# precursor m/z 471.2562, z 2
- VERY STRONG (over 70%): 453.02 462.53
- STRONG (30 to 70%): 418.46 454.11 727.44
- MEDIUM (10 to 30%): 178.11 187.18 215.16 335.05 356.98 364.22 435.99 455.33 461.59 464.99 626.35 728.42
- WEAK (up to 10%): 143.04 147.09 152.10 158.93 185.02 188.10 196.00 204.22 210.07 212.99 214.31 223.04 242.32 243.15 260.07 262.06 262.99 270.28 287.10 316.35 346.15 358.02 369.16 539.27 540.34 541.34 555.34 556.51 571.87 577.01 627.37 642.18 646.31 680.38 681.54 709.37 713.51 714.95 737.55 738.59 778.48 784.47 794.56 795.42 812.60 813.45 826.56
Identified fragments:
- y1 +K, 147.09
- y4 +VH[+57.0215]D, 555.34
- y5 +A, 626.35
- y6 +T, 727.44
- y6(2+), 364.22
- b2 +TL, 215.16
- b3 +T, 316.35
- b6 +AVH[+57.0215], 680.38
- b7 +D, 795.42
- y6-H2O, 709.37
- b4-H2O, 369.16
- a2, 187.18
- p-H2O(2+), 462.53
- y5 isotope, 627.37
- b6 isotope, 681.54
- y6 isotope, 728.42
Peptide call: TLTAVH[+57.0215]DK (0.65); or something else (0.35)
Observed mass: 940.498 Da

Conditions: In terms of species, the sample is from Saccharomyces cerevisiae. Proteolysis was carried out with trypsin. Acquired on Orbitrap Fusion. Fragment masses are of low resolution, good to about 0.5 m/z.